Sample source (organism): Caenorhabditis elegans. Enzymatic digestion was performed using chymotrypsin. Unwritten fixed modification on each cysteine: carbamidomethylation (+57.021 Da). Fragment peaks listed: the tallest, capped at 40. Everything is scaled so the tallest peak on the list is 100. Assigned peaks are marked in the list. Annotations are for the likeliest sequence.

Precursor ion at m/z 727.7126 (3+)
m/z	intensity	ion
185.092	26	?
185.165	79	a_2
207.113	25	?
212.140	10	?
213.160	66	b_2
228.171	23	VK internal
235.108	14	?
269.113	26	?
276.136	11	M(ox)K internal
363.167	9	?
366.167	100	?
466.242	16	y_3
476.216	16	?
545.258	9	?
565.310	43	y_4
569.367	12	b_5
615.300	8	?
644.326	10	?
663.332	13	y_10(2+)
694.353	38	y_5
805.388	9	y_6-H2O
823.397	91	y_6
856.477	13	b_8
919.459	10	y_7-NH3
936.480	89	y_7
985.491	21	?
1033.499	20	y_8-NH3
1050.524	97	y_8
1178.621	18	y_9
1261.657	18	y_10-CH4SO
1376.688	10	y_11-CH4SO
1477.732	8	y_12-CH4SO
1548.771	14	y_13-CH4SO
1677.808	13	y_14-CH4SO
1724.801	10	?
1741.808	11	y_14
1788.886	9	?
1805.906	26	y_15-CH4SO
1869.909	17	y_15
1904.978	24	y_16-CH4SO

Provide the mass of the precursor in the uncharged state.
2180.116 Da, obtained as 3 × (m/z − 1.00728).

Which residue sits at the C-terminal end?
Tyrosine (Y).

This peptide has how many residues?
Residue count: 18.

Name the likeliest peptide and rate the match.
1) LVVKEATDM(ox)KNIEEVRQY - confident, 99%

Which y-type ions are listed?
y3, y4, y5, y6, y7, y8, y9, y10, y14 and y15.

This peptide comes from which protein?
T-complex protein 1 subunit theta (cct-8, Q9N358), residues 145 to 162.

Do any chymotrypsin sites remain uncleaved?
The chain stayed uncut after L1, which makes 1.